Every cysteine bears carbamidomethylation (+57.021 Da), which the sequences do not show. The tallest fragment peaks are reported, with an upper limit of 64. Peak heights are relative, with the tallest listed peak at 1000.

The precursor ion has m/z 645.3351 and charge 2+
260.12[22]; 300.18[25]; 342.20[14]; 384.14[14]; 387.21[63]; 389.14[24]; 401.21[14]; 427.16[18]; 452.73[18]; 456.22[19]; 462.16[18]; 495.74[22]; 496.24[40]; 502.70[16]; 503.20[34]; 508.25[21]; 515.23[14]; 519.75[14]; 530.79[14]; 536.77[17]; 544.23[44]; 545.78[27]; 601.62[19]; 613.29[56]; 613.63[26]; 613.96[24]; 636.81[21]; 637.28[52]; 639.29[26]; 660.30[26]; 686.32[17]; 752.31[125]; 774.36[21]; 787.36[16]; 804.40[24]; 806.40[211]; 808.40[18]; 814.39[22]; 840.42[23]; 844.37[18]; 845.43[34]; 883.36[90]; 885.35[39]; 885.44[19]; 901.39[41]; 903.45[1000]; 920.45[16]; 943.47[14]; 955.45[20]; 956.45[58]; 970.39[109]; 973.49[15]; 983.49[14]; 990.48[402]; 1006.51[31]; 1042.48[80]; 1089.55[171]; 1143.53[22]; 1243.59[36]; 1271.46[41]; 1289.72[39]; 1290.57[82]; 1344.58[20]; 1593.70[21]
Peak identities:
* 806.40 = y7
* 903.45 = y8 +P
* 990.48 = y9 +S
* 495.74 = y9++
* 1089.55 = y10 +V
* 885.44 = y8-H2O
* 660.30 = internal-PSFDNV
Call: SIVSPPSFDNVK
How sure: 85%
Lower-ranked matches: none
Modifications: none; Formula: C58H92N14O19; Share of listed intensity explained: 50%; Bonds covered: 4 of 11; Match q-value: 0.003; Protein's organism: Periconia digitata; Neutral mass: 1288.656 Da; Cleavage: one end was not made by the enzyme

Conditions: The sample is from Periconia digitata. Conditions of this sample: strain: Y3 (CNCM I-4278); material: mycelium. For digestion, trypsin was used. Measurements were performed with timsTOF Pro as the instrument.